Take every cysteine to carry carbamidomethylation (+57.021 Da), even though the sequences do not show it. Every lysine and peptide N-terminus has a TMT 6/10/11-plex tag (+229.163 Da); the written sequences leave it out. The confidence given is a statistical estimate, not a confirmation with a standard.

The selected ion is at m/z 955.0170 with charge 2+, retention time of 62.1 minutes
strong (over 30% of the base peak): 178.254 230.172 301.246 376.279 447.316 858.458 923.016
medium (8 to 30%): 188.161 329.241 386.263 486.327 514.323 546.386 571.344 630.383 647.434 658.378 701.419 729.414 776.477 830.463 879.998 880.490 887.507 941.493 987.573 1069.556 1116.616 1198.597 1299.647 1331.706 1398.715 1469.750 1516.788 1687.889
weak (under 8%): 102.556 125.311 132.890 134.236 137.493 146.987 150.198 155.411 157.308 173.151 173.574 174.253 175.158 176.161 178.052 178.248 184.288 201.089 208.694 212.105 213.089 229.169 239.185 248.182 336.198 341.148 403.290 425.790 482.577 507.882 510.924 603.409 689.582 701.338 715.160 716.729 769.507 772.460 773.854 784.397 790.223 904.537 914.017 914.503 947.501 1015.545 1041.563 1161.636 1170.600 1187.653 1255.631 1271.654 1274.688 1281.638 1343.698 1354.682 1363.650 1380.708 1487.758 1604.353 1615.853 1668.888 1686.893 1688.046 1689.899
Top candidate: VGQGSAEM[Oxidation]QETVAK
P(correct): 0.99
PTMs: oxidation on M8
Molecular formula: C74[13C]8H139N19[15N]2O28S
Calculated monoisotopic mass: 1908.0028 Da
Mass error: +8.7 ppm
Backbone bonds with an ion: 13 of 13
Protein: Methyl-accepting chemotaxis sensory transducer (Dhaf_3136, B8G098)
Location: 473-486
Taxon: Desulfitobacterium hafniense
Stretches of unproven order: none
Marked peaks: [(923.016, "prec-CH4SO++"), (230.172, "intact tag"), (447.316, "y2"), (301.246, "a1"), (858.458, "b7"), (376.279, "y1"), (329.241, "b1"), (514.323, "b3"), (647.434, "y4"), (386.263, "b2"), (1198.597, "b10-CH4SO"), (987.573, "y7-CH4SO"), (658.378, "b5"), (546.386, "y3"), (486.327, "a3"), (830.463, "a7"), (1299.647, "b11-CH4SO"), (1516.788, "y13-CH4SO"), (1069.556, "b9-CH4SO"), (729.414, "b6"), (1398.715, "b12-CH4SO"), (941.493, "b8-CH4SO"), (630.383, "a5"), (776.477, "y5"), (1469.750, "b13-CH4SO"), (1331.706, "y11-CH4SO"), (1116.616, "y8-CH4SO"), (571.344, "b4"), (701.419, "a6"), (887.507, "y6-NH3"), (1187.653, "y9-CH4SO"), (904.537, "y6"), (1363.650, "b11"), (1274.688, "y10-CH4SO")]

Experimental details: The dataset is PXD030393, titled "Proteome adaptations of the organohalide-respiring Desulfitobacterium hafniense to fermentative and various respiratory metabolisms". Species sampled: Desulfitobacterium hafniense DCB-2. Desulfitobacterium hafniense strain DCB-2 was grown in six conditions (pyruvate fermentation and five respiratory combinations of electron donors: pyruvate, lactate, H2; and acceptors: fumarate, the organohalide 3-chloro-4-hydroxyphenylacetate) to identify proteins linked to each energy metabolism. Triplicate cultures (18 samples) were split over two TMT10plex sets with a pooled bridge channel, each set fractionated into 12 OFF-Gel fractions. Recorded for this sample: strain: DCB-2; material: cells; extract: OFF-Gel peptide fraction; fraction: 02. Cleavage enzyme: trypsin. Instrument: Orbitrap Fusion Lumos, HCD.